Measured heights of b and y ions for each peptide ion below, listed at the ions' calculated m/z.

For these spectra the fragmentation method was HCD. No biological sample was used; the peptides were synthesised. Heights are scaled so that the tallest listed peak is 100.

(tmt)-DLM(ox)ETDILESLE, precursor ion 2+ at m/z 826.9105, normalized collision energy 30
1392.677 Th / 8 b10
1305.645 Th / 17 b9
1176.602 Th / 25 b8
1063.518 Th / 100 b7
950.434 Th / 99 b6
835.407 Th / 9 b5
734.359 Th / 11 b4
703.387 Th / 4 y6
605.317 Th / 8 b3
477.219 Th / 5 y4
458.281 Th / 53 b2
348.177 Th / 10 y3
345.197 Th / 41 b1
261.145 Th / 24 y2
148.060 Th / 19 y1

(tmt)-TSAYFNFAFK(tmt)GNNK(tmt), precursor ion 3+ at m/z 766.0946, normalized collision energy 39
1383.815 Th / 7 y8
1278.636 Th / 11 b9
1236.746 Th / 7 y7
1165.709 Th / 15 y6
1131.567 Th / 19 b8
1060.530 Th / 25 b7
1018.641 Th / 19 y5
983.533 Th / 15 y13^2
961.004 Th / 8 b13^2
940.017 Th / 8 y12^2
913.462 Th / 55 b6
904.498 Th / 23 y11^2
903.983 Th / 5 b12^2
846.961 Th / 8 b11^2
822.967 Th / 16 y10^2
818.450 Th / 19 b10^2
799.419 Th / 44 b5
749.433 Th / 18 y9^2
692.411 Th / 14 y8^2
661.383 Th / 100 y4
652.350 Th / 91 b4
618.877 Th / 32 y7^2
604.362 Th / 20 y3
583.358 Th / 30 y6^2
509.824 Th / 31 y5^2
490.319 Th / 30 y2
489.287 Th / 84 b3
418.250 Th / 53 b2
376.276 Th / 66 y1
331.218 Th / 52 b1

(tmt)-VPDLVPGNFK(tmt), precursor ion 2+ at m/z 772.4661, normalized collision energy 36
1215.693 Th / 15 y9
1003.614 Th / 7 y7
890.530 Th / 6 y6
791.461 Th / 100 y5
753.471 Th / 20 b5
694.409 Th / 4 y4
654.402 Th / 19 b4
637.387 Th / 4 y3
608.350 Th / 1 y9^2
541.318 Th / 30 b3
523.344 Th / 8 y2
396.234 Th / 3 y5^2
376.276 Th / 12 y1
329.239 Th / 87 b1

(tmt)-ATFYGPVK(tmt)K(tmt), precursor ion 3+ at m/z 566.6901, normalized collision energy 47
1149.740 Th / 5 y6
986.676 Th / 17 y5
965.529 Th / 11 b7
929.655 Th / 10 y4
769.408 Th / 47 b5
733.534 Th / 16 y2
712.387 Th / 36 b4
699.431 Th / 5 y8^2
549.323 Th / 73 b3
493.842 Th / 20 y5^2
465.331 Th / 14 y4^2
402.255 Th / 98 b2
376.276 Th / 100 y1
301.207 Th / 97 b1

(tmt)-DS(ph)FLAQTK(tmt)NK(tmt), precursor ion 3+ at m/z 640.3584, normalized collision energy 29
948.624 Th / 4 y4
787.939 Th / 21 y9^2
772.348 Th / 11 b4
715.378 Th / 4 b8^2
704.440 Th / 100 y8^2
630.906 Th / 33 y7^2
574.364 Th / 52 y6^2
538.845 Th / 28 y5^2
512.195 Th / 22 b2
490.319 Th / 15 y2
474.816 Th / 19 y4^2
424.292 Th / 10 y3^2
376.276 Th / 24 y1
345.197 Th / 54 b1

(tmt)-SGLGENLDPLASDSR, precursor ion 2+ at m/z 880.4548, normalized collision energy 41
1087.538 Th / 1 y10
1015.526 Th / 22 b8
900.499 Th / 4 b7
860.411 Th / 1 y8
787.415 Th / 19 b6
745.384 Th / 85 y7
673.372 Th / 15 b5
648.331 Th / 1 y6
544.329 Th / 11 b4
535.247 Th / 4 y5
487.308 Th / 16 b3
464.210 Th / 3 y4
377.178 Th / 3 y3
374.224 Th / 20 b2
317.202 Th / 14 b1
262.151 Th / 100 y2
175.119 Th / 18 y1

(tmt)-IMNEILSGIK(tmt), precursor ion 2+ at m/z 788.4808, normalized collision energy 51
943.548 Th / 2 b6
830.464 Th / 8 b5
746.497 Th / 4 y5
717.380 Th / 48 b4
633.413 Th / 10 y4
588.338 Th / 54 b3
546.381 Th / 9 y3
489.360 Th / 6 y2
474.295 Th / 46 b2
376.276 Th / 40 y1
343.254 Th / 100 b1

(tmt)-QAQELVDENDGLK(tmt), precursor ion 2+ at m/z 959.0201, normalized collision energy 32
1559.811 Th / 17 y12
1541.765 Th / 9 b12
1488.774 Th / 6 y11
1428.680 Th / 6 b11
1371.659 Th / 40 b10
1360.716 Th / 11 y10
1256.632 Th / 6 b9
1231.673 Th / 17 y9
1142.589 Th / 11 b8
1118.589 Th / 17 y8
1019.521 Th / 29 y7
1013.547 Th / 37 b7
904.494 Th / 34 y6
898.520 Th / 26 b6
799.451 Th / 34 b5
775.451 Th / 14 y5
686.367 Th / 43 b4
661.408 Th / 9 y4
557.324 Th / 23 b3
546.381 Th / 100 y3
489.360 Th / 11 y2
429.266 Th / 23 b2
376.276 Th / 46 y1
358.229 Th / 43 b1

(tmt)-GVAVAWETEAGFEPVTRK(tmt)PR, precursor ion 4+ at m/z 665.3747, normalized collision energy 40
1082.700 Th / 2 y7
1052.063 Th / 2 y16^2
1043.572 Th / 2 b8
1016.544 Th / 5 y15^2
942.525 Th / 7 b7
923.505 Th / 19 y14^2
858.983 Th / 37 y13^2
813.482 Th / 20 b6
808.460 Th / 20 y12^2
791.436 Th / 3 y19^3
743.938 Th / 44 y11^2
708.420 Th / 28 y10^2
679.909 Th / 5 y9^2
629.430 Th / 6 y3
627.403 Th / 100 b5
606.375 Th / 5 y8^2
572.991 Th / 1 y13^3
556.366 Th / 74 b4
541.853 Th / 32 y7^2
539.309 Th / 1 y12^3
496.295 Th / 2 y11^3
457.297 Th / 51 b3
386.260 Th / 15 b2
361.571 Th / 2 y7^3
287.192 Th / 3 b1
272.172 Th / 5 y2
175.119 Th / 5 y1

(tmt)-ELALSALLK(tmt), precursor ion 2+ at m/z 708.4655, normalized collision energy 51
927.571 Th / 1 b7
873.597 Th / 1 y6
814.487 Th / 5 b6
760.513 Th / 3 y5
743.450 Th / 21 b5
673.481 Th / 2 y4
656.418 Th / 24 b4
602.444 Th / 4 y3
543.334 Th / 59 b3
489.360 Th / 11 y2
472.297 Th / 62 b2
376.276 Th / 27 y1
359.213 Th / 100 b1

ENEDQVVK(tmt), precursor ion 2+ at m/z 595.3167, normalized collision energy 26
946.541 Th / 7 y6
817.498 Th / 14 y5
814.358 Th / 4 b7
715.289 Th / 13 b6
702.471 Th / 13 y4
616.221 Th / 9 b5
574.413 Th / 39 y3
530.795 Th / 1 y7^2
488.162 Th / 4 b4
475.344 Th / 100 y2
473.774 Th / 1 y6^2
376.276 Th / 55 y1
373.135 Th / 9 b3
351.739 Th / 2 y4^2
244.093 Th / 9 b2

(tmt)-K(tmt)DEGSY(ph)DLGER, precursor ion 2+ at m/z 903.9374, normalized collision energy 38
1632.756 Th / 1 b10
1333.608 Th / 8 b7
1220.447 Th / 3 y10
1105.420 Th / 7 y9
976.377 Th / 8 y8
975.551 Th / 1 b5
919.356 Th / 1 y7
888.519 Th / 2 b4
831.498 Th / 8 b3
816.882 Th / 6 b10^2
752.360 Th / 3 b9^2
723.850 Th / 3 b8^2
702.455 Th / 38 b2
667.307 Th / 17 b7^2
609.794 Th / 2 b6^2
589.294 Th / 3 y5
587.428 Th / 14 b1
488.279 Th / 2 b5^2
474.267 Th / 100 y4
361.183 Th / 13 y3
304.162 Th / 5 y2
175.119 Th / 41 y1